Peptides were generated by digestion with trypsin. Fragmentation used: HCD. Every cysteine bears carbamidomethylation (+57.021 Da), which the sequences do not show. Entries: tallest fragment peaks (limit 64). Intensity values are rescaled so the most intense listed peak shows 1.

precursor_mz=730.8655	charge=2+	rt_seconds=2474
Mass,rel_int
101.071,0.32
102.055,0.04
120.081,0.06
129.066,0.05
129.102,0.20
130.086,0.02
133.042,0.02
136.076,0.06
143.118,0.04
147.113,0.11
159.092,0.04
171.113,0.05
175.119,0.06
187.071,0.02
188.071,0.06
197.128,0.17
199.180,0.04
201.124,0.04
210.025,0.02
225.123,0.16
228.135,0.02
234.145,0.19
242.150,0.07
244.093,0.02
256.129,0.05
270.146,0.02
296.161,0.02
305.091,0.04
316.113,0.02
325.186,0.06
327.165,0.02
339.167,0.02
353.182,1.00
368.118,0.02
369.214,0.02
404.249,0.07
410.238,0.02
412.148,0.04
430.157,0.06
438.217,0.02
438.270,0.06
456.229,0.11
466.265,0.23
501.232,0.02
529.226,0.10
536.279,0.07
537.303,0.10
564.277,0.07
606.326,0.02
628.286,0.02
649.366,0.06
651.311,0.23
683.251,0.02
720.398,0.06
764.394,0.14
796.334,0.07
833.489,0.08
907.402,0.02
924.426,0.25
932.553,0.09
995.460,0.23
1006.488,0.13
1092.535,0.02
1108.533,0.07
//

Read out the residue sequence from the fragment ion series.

Taking the precursor at m/z 730.8655 with its charge of 2+, we get a neutral mass of 1459.716 Da.

y ladder, read from the C-terminal end, beginning with water plus a proton (19.018):
y1 147.113: +128.095 = K
y2 234.145: +87.032 = S
y4 404.249: +170.104 = a gap consistent with A + V, or G + L/I
y5 564.277: +160.028 = C(+57.02)
y6 651.311: +87.034 = S
y7 764.394: +113.083 = L/I
y8 924.426: +160.032 = C(+57.02)
y9 995.460: +71.034 = A
y10 1108.533: +113.073 = L/I
The gap from the last y ion to the whole peptide (MH+) is 352.19, which corresponds to a gap, left open

b-ion ladder, read starting at the N-terminus, from a single proton (1.007):
b(n) 225.123: +224.116 = a gap, left open
b(n) 353.182: +128.059 = Q
b(n) 466.265: +113.083 = L/I
b(n) 537.303: +71.038 = A

What the steps support is [gap 224.116]QLACLSC[gap 170.104]SK; they leave the rest open. Each L may be isoleucine.

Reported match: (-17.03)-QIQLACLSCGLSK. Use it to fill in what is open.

- (-17.03)-QI: calculated 224.116, observed 224.116
- GL: calculated 170.106, observed 170.104
Its calculated mass is 1459.716 Da, and the precursor gives 1459.716.

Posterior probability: 99%
Peaks accounted for:
101.071 → Imm-Q
129.102 → y1-H2O
130.086 → y1-NH3
133.042 → Imm-C(cam)
143.118 → int(GL-CO)
147.113 → y1
171.113 → int(GL)
197.128 → a2
201.124 → int(LS)
225.123 → b2
234.145 → y2
242.150 → int(IQ)
305.091 → int(SCG)
325.186 → a3
353.182 → b3
404.249 → y4
438.270 → a4
466.265 → b4
537.303 → b5
564.277 → y5
651.311 → y6
764.394 → y7
907.402 → y8-NH3
924.426 → y8
995.460 → y9
1108.533 → y10